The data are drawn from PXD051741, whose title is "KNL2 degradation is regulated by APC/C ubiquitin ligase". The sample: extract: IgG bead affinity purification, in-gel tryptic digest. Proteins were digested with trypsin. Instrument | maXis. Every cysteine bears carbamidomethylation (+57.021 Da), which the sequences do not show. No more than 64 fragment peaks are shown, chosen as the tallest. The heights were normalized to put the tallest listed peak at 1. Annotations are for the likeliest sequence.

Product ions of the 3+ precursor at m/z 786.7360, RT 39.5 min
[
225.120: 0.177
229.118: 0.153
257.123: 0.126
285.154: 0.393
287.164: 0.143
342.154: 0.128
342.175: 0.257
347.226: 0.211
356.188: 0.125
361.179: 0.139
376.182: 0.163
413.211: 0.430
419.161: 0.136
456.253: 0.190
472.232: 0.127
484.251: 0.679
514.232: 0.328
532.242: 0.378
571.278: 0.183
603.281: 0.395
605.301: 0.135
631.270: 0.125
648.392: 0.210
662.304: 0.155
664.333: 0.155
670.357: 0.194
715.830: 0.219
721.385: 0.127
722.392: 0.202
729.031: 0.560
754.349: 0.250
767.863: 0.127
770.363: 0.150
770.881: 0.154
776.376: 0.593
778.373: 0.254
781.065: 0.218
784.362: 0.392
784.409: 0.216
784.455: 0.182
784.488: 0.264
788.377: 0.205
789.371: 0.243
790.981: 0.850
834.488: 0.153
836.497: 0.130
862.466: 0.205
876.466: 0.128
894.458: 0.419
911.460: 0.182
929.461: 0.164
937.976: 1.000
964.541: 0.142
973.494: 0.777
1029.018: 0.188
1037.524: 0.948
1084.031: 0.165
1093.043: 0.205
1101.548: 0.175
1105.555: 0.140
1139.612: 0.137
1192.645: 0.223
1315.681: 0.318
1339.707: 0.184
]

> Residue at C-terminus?
That is lysine (K).

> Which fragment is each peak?
347.23 → y(3) +SLK
862.47 → y(7)
1105.56 → y(9) +NE
1315.68 → y(11) +PI
722.39 → y(12)^2 +K
894.46 → y(15)^2 +TDQ
937.98 → y(16)^2 +S
973.49 → y(17)^2 +A
1037.52 → y(18)^2 +Q
1101.55 → y(19)^2 +Q
285.15 → b(3) +GVQ
413.21 → b(4) +Q
484.25 → b(5) +A
571.28 → b(6) +S
929.46 → y(16)-NH3^2
1029.02 → y(18)-NH3^2
1093.04 → y(19)-NH3^2
456.25 → a(5)
781.07 → p-NH3^3
257.12 → internal QQ
356.19 → internal VQQ

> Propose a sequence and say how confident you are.
GVQQASTDQKPINEETWVSLK, probability 99%

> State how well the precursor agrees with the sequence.
Taking 786.7360 as the calculated m/z, the error equals -0.1 ppm.